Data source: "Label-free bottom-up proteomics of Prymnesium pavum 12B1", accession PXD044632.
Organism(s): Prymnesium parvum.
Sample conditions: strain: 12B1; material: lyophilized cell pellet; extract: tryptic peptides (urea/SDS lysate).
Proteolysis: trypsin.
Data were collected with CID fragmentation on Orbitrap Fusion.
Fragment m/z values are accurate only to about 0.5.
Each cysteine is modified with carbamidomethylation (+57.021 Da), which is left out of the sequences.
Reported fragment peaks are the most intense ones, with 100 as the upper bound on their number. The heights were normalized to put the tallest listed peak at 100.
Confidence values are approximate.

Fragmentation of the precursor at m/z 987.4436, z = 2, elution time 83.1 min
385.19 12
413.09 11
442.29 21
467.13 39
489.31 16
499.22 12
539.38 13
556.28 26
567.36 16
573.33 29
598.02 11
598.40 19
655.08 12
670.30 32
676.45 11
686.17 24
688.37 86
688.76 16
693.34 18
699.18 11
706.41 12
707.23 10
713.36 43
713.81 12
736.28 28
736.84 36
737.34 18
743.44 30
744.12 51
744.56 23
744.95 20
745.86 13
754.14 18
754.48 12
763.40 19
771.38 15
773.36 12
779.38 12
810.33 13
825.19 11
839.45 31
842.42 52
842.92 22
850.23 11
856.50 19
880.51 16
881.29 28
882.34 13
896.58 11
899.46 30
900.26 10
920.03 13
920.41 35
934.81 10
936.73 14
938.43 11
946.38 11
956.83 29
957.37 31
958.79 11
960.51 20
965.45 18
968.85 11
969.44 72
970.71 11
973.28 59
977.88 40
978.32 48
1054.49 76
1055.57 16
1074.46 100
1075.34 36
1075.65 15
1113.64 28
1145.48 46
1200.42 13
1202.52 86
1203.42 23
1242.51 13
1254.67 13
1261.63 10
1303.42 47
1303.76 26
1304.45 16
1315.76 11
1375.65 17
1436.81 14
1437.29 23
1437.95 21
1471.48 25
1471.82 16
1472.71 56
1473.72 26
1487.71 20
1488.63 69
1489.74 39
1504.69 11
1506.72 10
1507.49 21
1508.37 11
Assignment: VFSDPSSSLPDACTTSFR (90%)
Elemental formula: C84H128N22O31S
Monoisotopic mass: 1972.8837 Da
Species: Prymnesium parvum
Observed mass: 1972.873 Da
Peak assignments: 771.38 = y6; 842.42 = y7; 957.37 = y8; 1054.49 = y9; 1254.67 = y11; 763.40 = y14^2+; 920.41 = b9; 779.38 = a8; 978.32 = parent-18^2+; 1055.57 = y9 iso1